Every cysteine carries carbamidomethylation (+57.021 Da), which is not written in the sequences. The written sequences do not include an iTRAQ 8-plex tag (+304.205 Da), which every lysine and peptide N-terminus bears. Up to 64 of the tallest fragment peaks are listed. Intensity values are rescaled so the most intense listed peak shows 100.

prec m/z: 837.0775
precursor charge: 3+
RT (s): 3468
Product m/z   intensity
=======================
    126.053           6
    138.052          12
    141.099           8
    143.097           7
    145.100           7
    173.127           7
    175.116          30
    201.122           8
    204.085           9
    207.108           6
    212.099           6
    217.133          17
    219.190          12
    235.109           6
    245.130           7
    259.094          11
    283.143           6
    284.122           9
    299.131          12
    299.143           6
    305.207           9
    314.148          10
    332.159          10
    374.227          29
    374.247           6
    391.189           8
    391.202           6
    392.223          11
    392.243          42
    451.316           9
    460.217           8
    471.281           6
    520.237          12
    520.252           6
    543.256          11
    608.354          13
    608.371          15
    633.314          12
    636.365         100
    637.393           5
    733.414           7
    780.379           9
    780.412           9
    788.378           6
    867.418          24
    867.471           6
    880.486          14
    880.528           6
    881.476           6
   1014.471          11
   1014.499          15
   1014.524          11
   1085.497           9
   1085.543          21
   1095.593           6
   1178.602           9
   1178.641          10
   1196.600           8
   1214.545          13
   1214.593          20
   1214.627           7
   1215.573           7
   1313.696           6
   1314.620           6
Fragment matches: [(173.127, "internal TV-CO"), (175.116, "y1+"), (201.122, "internal TV"), (235.109, "internal FS"), (314.148, "internal PFS-H2O"), (332.159, "internal PFS"), (391.189, "y3+"), (392.243, "b1+"), (460.217, "internal PFSQ"), (471.281, "b2-H2O+"), (520.237, "y4+"), (543.256, "y9++"), (608.371, "a3+"), (633.314, "y5+"), (636.365, "b3+"), (733.414, "b4+"), (780.379, "y6+"), (867.418, "y7+"), (880.486, "b5+"), (1014.499, "y8+"), (1085.543, "y9+"), (1095.593, "b7+"), (1178.602, "b8-H2O+"), (1214.545, "y10+")]
First choice: SPFPFSQTVEAFSFLETN[Deamidated]R (98%)
Mods: deamidation on N18
Molecular formula: C109[13C]7H169N26[15N]O35
Monoisotopic mass: 2508.2480 Da
Precursor mass error: -14.8 ppm
Bonds covered: 14 of 18
Protein match: Enoyl reductase (ER) domain-containing protein (Ahy_B06g085054, A0A444YTE4)
Organism: Arachis hypogaea
Order not shown by the fragments: P2-F3, S6-Q7, T8-V9, T17-N18

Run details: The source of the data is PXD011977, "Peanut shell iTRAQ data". Source species: Arachis hypogaea. The sample: run type: fraction series; material: shell; extract: high-pH reversed-phase peptide fraction; itraq channels: mixed treatment conditions. For digestion, trypsin was used. Instrument used: TripleTOF 5600.